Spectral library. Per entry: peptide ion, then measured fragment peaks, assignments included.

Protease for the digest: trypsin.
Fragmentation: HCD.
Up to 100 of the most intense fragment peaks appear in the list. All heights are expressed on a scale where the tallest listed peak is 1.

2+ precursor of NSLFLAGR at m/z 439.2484
110.071=0.11 112.087=0.04(immonium R-NH3) 115.050=0.03
120.081=0.13(immonium F) 129.066=0.05(AG internal) 129.102=0.09
131.081=0.04 147.113=0.03 156.077=0.03
156.593=0.07 157.061=0.08 157.097=0.03
157.108=0.03(y1-H2O) 158.092=0.06(y1-NH3) 169.133=0.03
173.128=0.15(SL-CO internal) 174.087=0.23(a2) 175.119=0.29(y1)
178.317=0.08 184.072=0.06(b2-H2O) 185.128=0.03(LA internal)
196.588=0.03 197.103=0.04 199.180=0.03
200.139=0.03 201.123=0.07(SL internal) 202.082=0.21(b2)
214.106=0.02 215.114=0.05(y2-NH3) 228.134=0.04
232.140=0.13(y2) 233.165=0.09(LF-CO internal) 238.118=0.03
251.150=0.03 261.160=0.09(LF internal) 264.630=0.03
269.161=0.06 270.145=0.06 279.145=0.05
280.129=0.03 286.151=0.07(y3-NH3) 291.166=0.04
293.141=0.03 294.167=0.03 297.156=0.13(b3-H2O)
298.140=0.07(b3-NH3) 303.177=0.23(y3) 312.178=0.36
315.166=0.18(b3) 347.168=0.04 358.176=0.03
367.245=0.04 377.738=0.07 399.235=0.03(y4-NH3)
405.217=0.02 407.732=0.03 413.730=0.56
416.262=0.46(y4) 416.298=0.04 427.205=0.07
430.204=0.05 442.241=0.03 452.334=0.06
456.275=0.03 469.780=0.02 470.273=0.15
480.329=0.11 509.246=0.04 512.817=0.08
515.293=0.04 526.814=0.07 535.327=0.03
543.288=0.12 545.340=0.07 546.303=0.03(y5-NH3)
548.335=0.03 555.324=0.02 563.330=1.00(y5)
565.418=0.02 566.421=0.03 580.284=0.03
584.327=0.18 585.273=0.04 593.413=0.03
612.838=0.06 628.378=0.03 649.353=0.03
651.318=0.06 656.372=0.07 658.424=0.06
676.341=0.05 676.414=0.41(y6) 700.301=0.03
712.373=0.03 720.388=0.03 721.387=0.04
722.358=0.03 763.445=0.08(y7) 773.430=0.15
809.427=0.05
Confidence: 99%